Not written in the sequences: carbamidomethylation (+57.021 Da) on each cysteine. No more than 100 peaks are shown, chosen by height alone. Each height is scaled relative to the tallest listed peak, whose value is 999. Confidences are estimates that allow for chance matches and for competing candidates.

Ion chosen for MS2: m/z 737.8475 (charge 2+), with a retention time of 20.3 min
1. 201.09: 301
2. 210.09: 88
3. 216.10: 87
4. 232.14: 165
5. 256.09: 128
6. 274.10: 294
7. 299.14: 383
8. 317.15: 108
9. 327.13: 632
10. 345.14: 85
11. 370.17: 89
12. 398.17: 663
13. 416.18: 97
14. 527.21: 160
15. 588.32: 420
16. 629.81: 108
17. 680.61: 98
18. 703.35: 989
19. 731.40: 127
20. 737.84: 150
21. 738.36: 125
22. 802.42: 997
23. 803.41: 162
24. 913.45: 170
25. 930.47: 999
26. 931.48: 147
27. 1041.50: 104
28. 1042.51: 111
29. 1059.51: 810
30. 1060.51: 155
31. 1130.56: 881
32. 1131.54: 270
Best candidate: ESGAAEQVDNK(gg)GR
P(correct): 0.99
Mods: a diglycine remnant of ubiquitin on K11; Monoisotopic mass: 1473.6808 Da; Precursor error: -0.2 ppm; Intensity explained: 88%; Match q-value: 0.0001; From protein: Rabankyrin-5 (Ankfy1, Q810B6); Position in protein: 860-872; Residues the ladder does not order: E1-S2, N10-K11, G12-R13
Annotation:
* 930.47 = y(7)
* 802.42 = y(6)
* 703.35 = y(5)
* 1130.56 = y(9)
* 1059.51 = y(8)
* 398.17 = b(5)-H2O
* 327.13 = b(4)-H2O
* 588.32 = y(4)
* 201.09 = int(AE)
* 274.10 = b(3)
* 913.45 = y(7)-NH3
* 232.14 = y(2)
* 803.41 = y(6) iso1
* 527.21 = b(6)-H2O
* 1060.51 = y(8) iso1
* 737.84 = prec++
* 931.48 = y(7) iso1
* 256.09 = b(3)-H2O
* 1042.51 = y(8)-H2O iso1
* 317.15 = a(4)
* 629.81 = y(11)++
* 1041.50 = y(8)-H2O
* 416.18 = b(5)
* 216.10 = int(SGA)
* 345.14 = b(4)

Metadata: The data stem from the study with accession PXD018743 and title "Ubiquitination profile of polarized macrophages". The sample was sourced from Mus musculus. Recorded for this sample: material: macrophages; treatment: interleukin-4; extract: K-ε-GG ubiquitin remnant peptide enrichment. Peptides were produced with trypsin as the protease. These are HCD spectra acquired on Q Exactive.